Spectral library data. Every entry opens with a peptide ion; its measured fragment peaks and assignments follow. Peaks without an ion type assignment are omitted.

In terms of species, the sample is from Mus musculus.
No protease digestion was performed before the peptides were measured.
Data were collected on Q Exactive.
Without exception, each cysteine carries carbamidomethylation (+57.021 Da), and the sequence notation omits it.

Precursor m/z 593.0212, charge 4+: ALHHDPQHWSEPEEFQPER
101.071 152 "Imm-Q"
102.055 200 "Imm-E"
110.071 282 "Imm-H"
120.081 999 "Imm-F"
159.091 137 "Imm-W"
175.118 263 "y(1)"
199.107 87 "internal-EP-CO"
227.102 206 "internal-EP"
276.133 80 "internal-FQ"
322.186 124 "b(3)"
356.144 176 "internal-EPE"
384.186 62 "y(3)-NH3"
401.214 990 "y(3)"
511.258 128 "y(4)-H2O"
512.247 146 "y(4)-NH3"
529.270 201 "y(4)"
574.273 221 "b(5)"
676.340 235 "y(5)"
765.326 66 "internal-PQHWSE"
805.379 114 "y(6)"
936.435 164 "b(8)"
1094.515 68 "a(9)"
1122.516 175 "b(9)"
1191.548 75 "b(10)-H2O"
1209.538 127 "b(10)"
1320.575 275 "b(11)-H2O"
1338.589 562 "b(11)"
1435.639 162 "b(12)"
1564.686 253 "b(13)"
1693.730 342 "b(14)"
Estimated confidence: very high

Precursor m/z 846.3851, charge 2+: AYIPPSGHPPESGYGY
110.071 24 "Imm-H"
136.076 185 "Imm-Y"
182.081 45 "y(1)"
207.112 191 "a(2)"
217.082 22 "internal-ES"
227.102 22 "internal-PE"
235.107 307 "b(2)"
239.102 76 "y(2)"
348.191 28 "b(3)"
476.225 201 "internal-PPSGH"
772.309 24 "y(7)"
869.364 359 "y(8)"
1150.487 23 "y(11)"
1247.531 157 "y(12)"
1326.561 82 "y(13)-H2O"
1344.583 999 "y(13)"
Estimated confidence: very high

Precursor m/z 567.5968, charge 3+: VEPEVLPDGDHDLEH
102.055 106 "Imm-E"
110.072 233 "Imm-H"
156.076 290 "y(1)"
183.149 55 "internal-LP-CO"
199.107 202 "internal-EP-CO"
201.123 433 "a(2)"
211.143 75 "internal-LP"
213.086 64 "internal-PD"
215.139 129 "internal-LE-CO"
227.102 441 "internal-EP"
229.118 247 "b(2)"
243.132 99 "internal-LE"
298.176 61 "a(3)"
326.171 359 "b(3)"
439.255 80 "internal-PEVL"
650.282 70 "y(5)"
822.330 225 "y(7)"
937.362 72 "y(8)"
1034.413 999 "y(9)"
1147.495 167 "y(10)"
1246.555 53 "y(11)"
1472.661 534 "y(13)"
Estimated confidence: very high

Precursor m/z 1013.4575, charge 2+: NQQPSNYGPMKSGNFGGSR
175.119 36 "y(1)"
226.081 65 "b(2)-NH3"
243.108 163 "b(2)"
262.151 25 "y(2)"
354.138 35 "b(3)-NH3"
371.164 116 "b(3)"
376.192 29 "y(4)"
523.258 54 "y(5)"
694.324 76 "y(7)"
781.356 171 "y(8)"
815.326 30 "b(7)-NH3"
819.379 26 "y(16)-H2O^2"
832.348 29 "b(7)"
883.403 47 "y(17)-H2O^2"
909.449 41 "y(9)"
1004.458 39 "precursor-H2O^2"
1004.946 46 "precursor-NH3^2"
1137.539 139 "y(11)"
1194.564 239 "y(12)"
1357.634 68 "y(13)"
1471.668 30 "y(14)"
1558.686 37 "y(15)"
1638.737 119 "y(16)-NH3"
1655.751 999 "y(16)"
1766.780 231 "y(17)-NH3"
1783.785 64 "y(17)"
Estimated confidence: high